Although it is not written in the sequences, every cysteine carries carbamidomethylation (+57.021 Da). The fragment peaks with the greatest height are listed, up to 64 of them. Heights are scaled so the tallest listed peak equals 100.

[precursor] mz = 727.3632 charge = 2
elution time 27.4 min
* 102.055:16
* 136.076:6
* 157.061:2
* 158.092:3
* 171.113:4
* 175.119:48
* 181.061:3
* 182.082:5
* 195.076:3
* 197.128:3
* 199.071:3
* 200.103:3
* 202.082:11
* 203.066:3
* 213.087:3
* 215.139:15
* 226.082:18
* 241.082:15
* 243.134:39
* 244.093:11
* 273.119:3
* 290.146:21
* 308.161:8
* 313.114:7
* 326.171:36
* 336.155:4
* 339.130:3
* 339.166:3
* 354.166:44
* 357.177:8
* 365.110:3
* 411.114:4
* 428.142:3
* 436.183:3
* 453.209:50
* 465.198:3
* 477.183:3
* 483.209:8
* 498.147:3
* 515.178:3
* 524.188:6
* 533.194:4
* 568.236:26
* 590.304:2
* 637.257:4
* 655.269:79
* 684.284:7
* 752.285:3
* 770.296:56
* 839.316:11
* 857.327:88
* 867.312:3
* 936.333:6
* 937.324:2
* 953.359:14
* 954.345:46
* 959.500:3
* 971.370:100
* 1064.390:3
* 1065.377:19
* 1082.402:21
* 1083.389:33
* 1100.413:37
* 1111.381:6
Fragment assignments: none
Call: none found
Measured neutral mass: 1452.712 Da

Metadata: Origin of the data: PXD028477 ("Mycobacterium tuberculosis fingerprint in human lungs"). The study's record names Homo sapiens and Mycobacterium tuberculosis H37Rv. Experimental condition: material: exhaled breath condensate; extract: total protein, trypsin digest. Peptides were produced with trypsin as the protease. For these measurements the instrument was Q Exactive HF-X.